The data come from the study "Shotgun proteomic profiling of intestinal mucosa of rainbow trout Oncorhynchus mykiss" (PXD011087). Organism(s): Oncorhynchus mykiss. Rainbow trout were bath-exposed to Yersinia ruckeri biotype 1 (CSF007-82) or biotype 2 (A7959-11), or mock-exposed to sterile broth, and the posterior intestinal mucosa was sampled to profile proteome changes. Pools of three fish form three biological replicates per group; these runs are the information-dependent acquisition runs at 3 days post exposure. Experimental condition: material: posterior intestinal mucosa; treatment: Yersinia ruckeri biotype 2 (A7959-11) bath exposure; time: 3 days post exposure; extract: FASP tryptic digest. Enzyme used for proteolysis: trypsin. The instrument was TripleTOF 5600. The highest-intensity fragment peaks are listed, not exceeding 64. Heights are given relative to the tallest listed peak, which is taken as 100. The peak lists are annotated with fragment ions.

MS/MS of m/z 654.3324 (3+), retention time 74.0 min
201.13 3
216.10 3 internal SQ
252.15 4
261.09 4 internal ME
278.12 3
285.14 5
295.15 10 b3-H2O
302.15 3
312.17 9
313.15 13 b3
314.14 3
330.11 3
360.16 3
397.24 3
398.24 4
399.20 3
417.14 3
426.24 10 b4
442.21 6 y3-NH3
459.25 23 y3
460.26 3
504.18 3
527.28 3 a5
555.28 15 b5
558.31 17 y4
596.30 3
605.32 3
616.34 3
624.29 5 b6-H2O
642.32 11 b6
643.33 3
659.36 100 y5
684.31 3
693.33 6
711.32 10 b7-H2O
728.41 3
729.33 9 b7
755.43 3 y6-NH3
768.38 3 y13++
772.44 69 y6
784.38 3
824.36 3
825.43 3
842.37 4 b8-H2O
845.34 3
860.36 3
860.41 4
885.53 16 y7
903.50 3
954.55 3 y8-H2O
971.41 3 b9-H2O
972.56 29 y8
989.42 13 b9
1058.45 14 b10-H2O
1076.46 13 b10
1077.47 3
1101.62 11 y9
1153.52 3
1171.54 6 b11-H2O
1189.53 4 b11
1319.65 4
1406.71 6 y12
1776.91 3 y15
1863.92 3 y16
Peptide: PSQLESSMESLITVFHR
Reliability: very strong
Modified residues: none; Chemical formula: C85H137N23O28S; Mass error: +1.5 ppm; Explained intensity: 81%; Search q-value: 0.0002; Observed mass: 1959.975 Da